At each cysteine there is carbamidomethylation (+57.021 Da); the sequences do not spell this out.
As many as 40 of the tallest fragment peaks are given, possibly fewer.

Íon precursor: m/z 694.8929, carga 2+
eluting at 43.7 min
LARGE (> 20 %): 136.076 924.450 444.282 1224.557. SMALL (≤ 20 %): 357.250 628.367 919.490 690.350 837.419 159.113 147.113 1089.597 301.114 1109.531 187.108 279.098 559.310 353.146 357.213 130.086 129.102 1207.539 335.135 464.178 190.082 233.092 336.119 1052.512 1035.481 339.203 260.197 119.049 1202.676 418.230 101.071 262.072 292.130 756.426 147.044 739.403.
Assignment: SVIGIYQPIAAEK
Reliability: very high, 99%
Molecular formula: C64H105N15O19
Calculated monoisotopic mass: 1387.7711 Da
Intensity explained: 50%
Protein: histidine kinase (slr1414, P72728)
Residues: 285-297
Organism: Synechocystis sp.
Precursor neutral mass: 1387.771 Da
Marked peaks: 147.11 = y1; 418.23 = y4; 628.37 = y6; 756.43 = y7; 919.49 = y8; 1089.60 = y10; 1202.68 = y11; 187.11 = b2; 357.21 = b4; 129.10 = y1-H2O; 130.09 = y1-NH3; 739.40 = y7-NH3; 339.20 = b4-H2O; 159.11 = a2; 292.13 = int YQ; 101.07 = imm Q; 136.08 = imm Y

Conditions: The biological source of the sample is Synechocystis sp. PCC 6803 substr. GT-I. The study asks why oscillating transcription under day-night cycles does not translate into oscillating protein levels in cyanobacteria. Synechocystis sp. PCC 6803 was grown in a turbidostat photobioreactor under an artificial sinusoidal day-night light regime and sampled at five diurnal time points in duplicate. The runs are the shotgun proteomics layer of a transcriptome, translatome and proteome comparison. The sample: strain: PCC 6803 substrain GT-I; material: cells; medium: BG-11; setting: turbidostat photobioreactor, artificial day-night light regime, 7% CO2. Proteolysis was carried out with trypsin. Fragment spectra were generated by HCD and measured on Q Exactive HF.